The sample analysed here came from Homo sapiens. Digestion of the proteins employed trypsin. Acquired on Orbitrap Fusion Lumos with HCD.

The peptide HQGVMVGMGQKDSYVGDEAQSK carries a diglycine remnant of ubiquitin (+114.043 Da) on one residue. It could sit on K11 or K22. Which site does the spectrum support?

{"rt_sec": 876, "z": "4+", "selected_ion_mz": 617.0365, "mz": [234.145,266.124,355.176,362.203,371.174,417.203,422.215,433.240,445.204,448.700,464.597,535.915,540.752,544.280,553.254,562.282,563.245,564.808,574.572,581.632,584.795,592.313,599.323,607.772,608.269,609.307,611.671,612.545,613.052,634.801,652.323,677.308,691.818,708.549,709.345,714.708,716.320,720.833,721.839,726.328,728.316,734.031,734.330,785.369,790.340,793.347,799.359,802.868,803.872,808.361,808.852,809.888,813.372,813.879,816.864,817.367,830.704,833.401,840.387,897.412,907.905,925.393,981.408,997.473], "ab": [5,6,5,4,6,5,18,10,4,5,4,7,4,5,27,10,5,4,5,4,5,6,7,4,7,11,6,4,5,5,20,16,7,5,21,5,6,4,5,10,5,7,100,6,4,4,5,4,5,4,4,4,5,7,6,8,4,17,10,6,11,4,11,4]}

y6 at 677.308, y7 at 734.330 and y8 at 833.401 will fit K11 but will not fit K22. The location is K11: HQGVMVGMGQK[GG]DSYVGDEAQSK.

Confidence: 99%
Peaks accounted for: y2 (234.145), b2 (266.124), b7^2+ (355.176), y3 (362.203), y8^2+ (417.203), b4 (422.215), y4 (433.240), K[GG]DS internal (445.204), b5 (553.254), y5 (562.282), K[GG]DSY internal (608.269), b6 (652.323), y6 (677.308), b12^2+ (691.818), b7 (709.345), y7-H2O (716.320), y12^2+ (720.833), b13-H2O^2+ (726.328), y7 (734.330), y14^2+ (813.372), y14^2+ isotope (813.879), b14^2+ (816.864), b14^2+ isotope (817.367), y8 (833.401), b8 (840.387), b9 (897.412)